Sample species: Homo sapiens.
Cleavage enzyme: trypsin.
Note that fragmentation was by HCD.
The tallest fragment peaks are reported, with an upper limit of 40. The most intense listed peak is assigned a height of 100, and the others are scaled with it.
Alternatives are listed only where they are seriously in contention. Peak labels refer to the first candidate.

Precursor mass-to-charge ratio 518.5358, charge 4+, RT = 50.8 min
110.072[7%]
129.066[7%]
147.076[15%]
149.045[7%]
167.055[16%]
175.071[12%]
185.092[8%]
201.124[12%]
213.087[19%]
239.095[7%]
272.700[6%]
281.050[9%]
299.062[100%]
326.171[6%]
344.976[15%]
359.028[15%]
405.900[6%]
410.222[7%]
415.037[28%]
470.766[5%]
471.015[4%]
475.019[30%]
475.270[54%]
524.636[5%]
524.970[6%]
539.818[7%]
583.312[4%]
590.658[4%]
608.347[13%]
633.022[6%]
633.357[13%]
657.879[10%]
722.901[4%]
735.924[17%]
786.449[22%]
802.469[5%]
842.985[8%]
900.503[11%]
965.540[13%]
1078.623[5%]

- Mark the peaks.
  - y4^2+, 272.700
- y6 +EE, 802.469
- y7 +Y, 965.540
- y8 +I, 1078.623
- y8^2+, 539.818
- y9^2+ +H, 608.347
- y9^3+, 405.900
- y10^2+ +V, 657.879
- y12^2+ +GV, 735.924
- y13^2+ +T, 786.449
- y13^3+, 524.636
- y14^2+ +L, 842.985
- y15^2+ +D, 900.503
- y16^3+ +P, 633.022
- y16^4+, 475.019
- b2 +SS, 175.071
- a2, 147.076
- int. PDL, 326.171
- int. PDLTGV, 583.312
- imm. H, 110.072
- y16^4+ iso1, 475.270
- y13^3+ iso1, 524.970
- y16^3+ iso1, 633.357

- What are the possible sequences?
  SSPDLTGVVHIYEELKRK
Conf.: very high